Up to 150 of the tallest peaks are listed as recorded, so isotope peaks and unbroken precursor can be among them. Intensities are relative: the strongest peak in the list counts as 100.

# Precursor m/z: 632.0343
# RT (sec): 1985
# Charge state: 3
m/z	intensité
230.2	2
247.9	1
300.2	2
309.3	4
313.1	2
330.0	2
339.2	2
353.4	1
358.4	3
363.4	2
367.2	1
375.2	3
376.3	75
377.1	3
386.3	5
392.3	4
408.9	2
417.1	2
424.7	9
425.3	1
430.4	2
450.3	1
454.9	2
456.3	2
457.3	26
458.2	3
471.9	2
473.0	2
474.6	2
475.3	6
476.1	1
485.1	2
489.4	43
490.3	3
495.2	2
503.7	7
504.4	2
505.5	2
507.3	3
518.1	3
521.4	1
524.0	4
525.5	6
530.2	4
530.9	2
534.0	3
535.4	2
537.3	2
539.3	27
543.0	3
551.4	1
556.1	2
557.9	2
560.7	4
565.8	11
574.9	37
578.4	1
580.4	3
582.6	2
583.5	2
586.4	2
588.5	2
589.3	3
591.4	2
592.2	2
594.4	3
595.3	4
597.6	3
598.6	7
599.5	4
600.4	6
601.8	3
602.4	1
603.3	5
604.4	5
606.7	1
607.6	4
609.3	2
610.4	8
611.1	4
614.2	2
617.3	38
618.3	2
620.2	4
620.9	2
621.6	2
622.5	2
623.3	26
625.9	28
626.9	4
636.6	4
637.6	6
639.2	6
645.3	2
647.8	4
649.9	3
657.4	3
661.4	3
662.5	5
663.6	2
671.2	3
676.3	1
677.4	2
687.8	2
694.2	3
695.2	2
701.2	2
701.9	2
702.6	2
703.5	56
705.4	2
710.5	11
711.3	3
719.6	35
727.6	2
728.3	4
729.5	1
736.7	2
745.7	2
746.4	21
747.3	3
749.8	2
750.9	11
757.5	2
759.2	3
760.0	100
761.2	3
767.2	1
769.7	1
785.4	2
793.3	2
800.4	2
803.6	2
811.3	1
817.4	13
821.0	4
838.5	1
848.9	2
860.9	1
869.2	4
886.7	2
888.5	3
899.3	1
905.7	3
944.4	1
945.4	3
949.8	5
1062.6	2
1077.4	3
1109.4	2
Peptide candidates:
- VK(tmt)PFM(ox)TGAAEQIK(tmt) | 98%
PTMs: a TMT 6/10/11-plex tag on K2, oxidation on M5 and a TMT 6/10/11-plex tag on K13 | Elemental formula: C80[13C]8H146N18[15N]2O23S | Calculated monoisotopic mass: 1893.0800 Da | Bond coverage: 9 of 12 | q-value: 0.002 | Residues the ladder does not order: V1-K2, P3-M5
Fragment ions:
760.0  b12(2+)
376.3  y1
703.5  b11(2+)
489.4  y2
617.3  y3
574.9  b9(2+)
719.6  y11(2+)
625.9  p-H2O(3+)
539.3  b8(2+)
457.3  b2
746.4  y4
817.4  y5
565.8  b9-H2O(2+)
710.5  y11-H2O(2+)
750.9  b12-H2O(2+)
424.7  b5(2+)
490.3  y2 13C
945.4  y7
747.3  y4 13C
888.5  y6
458.2  b2 13C
618.3  y3 13C

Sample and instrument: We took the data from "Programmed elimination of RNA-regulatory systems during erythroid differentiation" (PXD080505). The study covers Homo sapiens and Mus musculus. Sorted reticulocytes lysed in urea, reduced/alkylated, chloroform-methanol precipitated, Trypsin/LysC digested, TMT labeled, pooled, basic pH reversed-phase fractionated (12 fractions), nanoLC on Accucore C18, Orbitrap Lumos/Ascend with FAIMS in SPS-MS3 mode. Sample details: material: sorted blood reticulocytes; method: TMT multiplexed, SPS-MS3 with FAIMS; fraction: BPRP fraction 12. Enzyme: trypsin. The data were collected using CID fragmentation. Low-resolution MS/MS; allow 0.5 m/z on fragment masses.